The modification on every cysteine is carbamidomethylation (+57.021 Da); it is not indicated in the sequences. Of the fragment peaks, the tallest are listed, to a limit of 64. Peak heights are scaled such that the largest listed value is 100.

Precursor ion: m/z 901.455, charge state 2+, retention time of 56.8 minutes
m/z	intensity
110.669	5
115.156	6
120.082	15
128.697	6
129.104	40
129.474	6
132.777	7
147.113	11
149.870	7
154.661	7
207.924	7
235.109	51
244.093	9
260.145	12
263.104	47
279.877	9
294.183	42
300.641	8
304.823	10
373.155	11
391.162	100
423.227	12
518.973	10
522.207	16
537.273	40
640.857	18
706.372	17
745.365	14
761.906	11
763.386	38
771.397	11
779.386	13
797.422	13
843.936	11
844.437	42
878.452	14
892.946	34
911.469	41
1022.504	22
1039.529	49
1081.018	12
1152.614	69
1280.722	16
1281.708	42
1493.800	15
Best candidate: DFQMKIQNFLNEFK
Posterior probability: 0.99
Modified residues: none; Residues whose order the peaks leave open: F9-L10
Peak assignments:
y1: 147.11
y2: 294.18
y3: 423.23
y4: 537.27
y6: 797.42
y7: 911.47
y8: 1039.53
y9: 1152.61
y10: 1280.72
y10++: 640.86
y11++: 706.37
y13++: 843.94
b2: 263.10
b3: 391.16
b4: 522.21
b6: 763.39
y1-H2O: 129.10
y8-NH3: 1022.50
y12-NH3++: 761.91
b3-H2O: 373.16
b6-H2O: 745.37
a2: 235.11
precursor-NH3++: 892.95
internal-NE: 244.09
internal-MK: 260.15
immonium F: 120.08

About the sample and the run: Derived from Homo sapiens. Digestion was done with trypsin. Fragmentation = HCD.